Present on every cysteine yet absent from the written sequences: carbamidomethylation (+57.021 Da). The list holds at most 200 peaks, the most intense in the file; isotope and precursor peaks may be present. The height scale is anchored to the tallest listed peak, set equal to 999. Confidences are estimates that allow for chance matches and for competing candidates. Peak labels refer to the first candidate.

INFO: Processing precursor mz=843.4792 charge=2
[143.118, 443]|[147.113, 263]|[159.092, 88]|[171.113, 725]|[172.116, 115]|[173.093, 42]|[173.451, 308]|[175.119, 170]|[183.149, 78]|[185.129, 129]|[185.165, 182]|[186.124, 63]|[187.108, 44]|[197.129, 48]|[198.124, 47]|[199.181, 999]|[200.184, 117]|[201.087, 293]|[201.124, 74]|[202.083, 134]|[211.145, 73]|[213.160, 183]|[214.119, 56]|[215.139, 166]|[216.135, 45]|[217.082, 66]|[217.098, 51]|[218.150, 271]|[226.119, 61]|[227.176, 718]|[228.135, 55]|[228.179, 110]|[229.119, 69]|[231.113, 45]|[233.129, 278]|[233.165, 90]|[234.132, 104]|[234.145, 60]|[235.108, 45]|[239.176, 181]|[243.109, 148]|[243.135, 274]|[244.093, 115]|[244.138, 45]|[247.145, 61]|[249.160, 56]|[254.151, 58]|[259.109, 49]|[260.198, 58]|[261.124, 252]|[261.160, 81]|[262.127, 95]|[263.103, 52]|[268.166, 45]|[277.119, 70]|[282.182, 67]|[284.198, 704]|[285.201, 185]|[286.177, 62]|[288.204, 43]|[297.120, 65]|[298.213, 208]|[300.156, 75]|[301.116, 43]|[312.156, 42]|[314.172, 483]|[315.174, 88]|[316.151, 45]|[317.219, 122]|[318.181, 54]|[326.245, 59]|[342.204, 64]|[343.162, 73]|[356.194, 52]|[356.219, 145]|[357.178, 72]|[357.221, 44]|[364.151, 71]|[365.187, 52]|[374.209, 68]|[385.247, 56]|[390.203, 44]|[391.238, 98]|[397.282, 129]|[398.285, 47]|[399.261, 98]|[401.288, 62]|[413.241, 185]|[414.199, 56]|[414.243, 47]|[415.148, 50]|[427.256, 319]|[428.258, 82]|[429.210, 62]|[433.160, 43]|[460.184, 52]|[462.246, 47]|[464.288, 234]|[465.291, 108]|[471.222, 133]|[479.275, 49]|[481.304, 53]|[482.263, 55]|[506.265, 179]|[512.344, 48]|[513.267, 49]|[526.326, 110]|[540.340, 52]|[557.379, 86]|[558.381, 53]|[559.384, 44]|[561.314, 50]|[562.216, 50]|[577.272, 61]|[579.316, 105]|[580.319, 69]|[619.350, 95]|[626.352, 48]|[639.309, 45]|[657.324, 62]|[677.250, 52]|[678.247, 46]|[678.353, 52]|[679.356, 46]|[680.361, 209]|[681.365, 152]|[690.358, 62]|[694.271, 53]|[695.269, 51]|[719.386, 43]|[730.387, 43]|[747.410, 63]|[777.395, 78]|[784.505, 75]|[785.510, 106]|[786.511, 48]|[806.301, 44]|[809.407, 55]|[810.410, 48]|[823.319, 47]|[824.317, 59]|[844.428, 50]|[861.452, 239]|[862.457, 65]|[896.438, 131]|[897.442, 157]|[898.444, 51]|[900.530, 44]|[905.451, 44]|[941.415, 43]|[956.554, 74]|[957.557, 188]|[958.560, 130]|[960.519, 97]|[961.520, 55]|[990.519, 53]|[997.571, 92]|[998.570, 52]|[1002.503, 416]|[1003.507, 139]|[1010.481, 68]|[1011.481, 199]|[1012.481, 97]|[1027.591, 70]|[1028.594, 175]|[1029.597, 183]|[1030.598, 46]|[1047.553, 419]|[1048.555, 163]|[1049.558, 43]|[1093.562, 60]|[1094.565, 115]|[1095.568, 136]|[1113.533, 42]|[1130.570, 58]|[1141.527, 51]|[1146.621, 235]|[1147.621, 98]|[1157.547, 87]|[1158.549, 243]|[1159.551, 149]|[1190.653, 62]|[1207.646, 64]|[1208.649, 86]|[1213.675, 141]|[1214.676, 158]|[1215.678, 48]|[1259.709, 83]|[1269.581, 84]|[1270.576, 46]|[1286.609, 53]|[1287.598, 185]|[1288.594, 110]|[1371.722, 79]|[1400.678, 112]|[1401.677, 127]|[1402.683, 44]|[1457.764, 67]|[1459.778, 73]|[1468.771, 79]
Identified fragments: y1 (147.113), y2 (260.198), y3 (391.238), y4 (506.265), y5 (619.350), y6 (747.410), y7 (861.452), y8 (960.519), y9 (1047.553), y10 (1146.621), y11 (1259.709), y13 (1459.778), b2 (227.176), b3 (298.213), b4 (427.256), b5 (540.340), y3-NH3 (374.209), y12-NH3 (1371.722), a2 (199.181), a4 (399.261), a5 (512.344), int(VSV-H2O) (268.166), int(VSV) (286.177), int(IAE) (314.172), int(ELV) (342.204), int(NQI) (356.194), int(QID) (357.178), int(AELV) (413.241), int(SVNQ) (429.210), int(NQID) (471.222), a2 iso1 (200.184), b2 iso1 (228.179), int(IAE) iso1 (315.174), int(AELV) iso1 (414.243), b4 iso1 (428.258), y7 iso1 (862.457), y8 iso1 (961.520), y9 iso1 (1048.555), y9 iso2 (1049.558), y10 iso1 (1147.621)
Best match: LIAELVSVNQIDMLK, secure, 99%
Elemental formula: C75H132N18O23S
Calculated mass: 1684.9433 Da
Bonds covered: 13 of 14
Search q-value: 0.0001
Source protein: Tetratricopeptide repeat protein (HMPREF0397_0379, D5RAZ4)
Precursor neutral mass: 1684.944 Da
Stretches of unproven order: none

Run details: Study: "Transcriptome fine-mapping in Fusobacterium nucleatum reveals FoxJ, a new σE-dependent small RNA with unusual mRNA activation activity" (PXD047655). The sample derives from Fusobacterium nucleatum subsp. nucleatum ATCC 23726. Sample conditions: strain: ATCC 23726; material: cells; genome: NZ_CP028109.1. Proteolysis was carried out with trypsin. Spectra were recorded on Orbitrap Fusion using HCD fragmentation.